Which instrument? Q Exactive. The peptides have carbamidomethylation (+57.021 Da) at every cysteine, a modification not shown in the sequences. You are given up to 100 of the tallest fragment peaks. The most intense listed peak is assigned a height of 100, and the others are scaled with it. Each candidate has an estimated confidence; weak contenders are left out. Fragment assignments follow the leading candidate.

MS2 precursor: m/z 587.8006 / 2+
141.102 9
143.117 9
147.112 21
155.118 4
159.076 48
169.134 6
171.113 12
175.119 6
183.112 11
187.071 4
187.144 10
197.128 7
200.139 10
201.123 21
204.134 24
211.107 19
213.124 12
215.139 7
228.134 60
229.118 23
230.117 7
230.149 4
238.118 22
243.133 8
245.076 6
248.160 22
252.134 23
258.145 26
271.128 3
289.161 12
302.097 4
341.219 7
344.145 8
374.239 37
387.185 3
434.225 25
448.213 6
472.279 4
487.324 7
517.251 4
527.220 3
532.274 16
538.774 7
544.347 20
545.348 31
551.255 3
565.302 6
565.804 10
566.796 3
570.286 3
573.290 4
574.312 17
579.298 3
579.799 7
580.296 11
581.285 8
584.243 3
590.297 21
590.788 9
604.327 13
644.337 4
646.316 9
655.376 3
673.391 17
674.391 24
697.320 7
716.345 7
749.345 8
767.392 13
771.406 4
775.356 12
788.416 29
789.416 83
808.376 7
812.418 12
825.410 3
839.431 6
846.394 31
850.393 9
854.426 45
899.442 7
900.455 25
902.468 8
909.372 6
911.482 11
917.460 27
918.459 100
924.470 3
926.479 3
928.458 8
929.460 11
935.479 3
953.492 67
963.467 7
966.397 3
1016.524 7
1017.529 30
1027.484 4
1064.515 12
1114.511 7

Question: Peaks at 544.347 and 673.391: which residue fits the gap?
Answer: The separation is 129.044, consistent with glutamate (E) at residue mass 129.043.

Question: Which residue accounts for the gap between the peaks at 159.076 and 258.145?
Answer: Here the gap is 99.069, a match for valine (V) with its residue mass of 99.068.

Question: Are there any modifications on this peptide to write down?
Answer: Yes, acetylation on K9.

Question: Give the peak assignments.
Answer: 147.11 y(1), 204.13 y(2), 374.24 y(3), 487.32 y(4), 544.35 y(5), 673.39 y(6), 788.42 y(7), 917.46 y(8), 1016.52 y(9), 159.08 b(2), 258.15 b(3), 387.19 b(4), 655.38 y(6)-H2O, 899.44 y(8)-H2O, 230.15 a(3), 302.10 int DEG, 341.22 int GLK[Acetyl], 344.15 int VED, 143.12 immonium K(ac)

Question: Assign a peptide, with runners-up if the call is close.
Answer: SAVEDEGLK[Acetyl]GK
Match probability: 98%

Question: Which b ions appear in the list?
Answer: b2, b3 and b4.

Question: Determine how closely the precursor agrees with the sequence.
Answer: The error is -0.9 ppm relative to the theoretical m/z of 587.8011.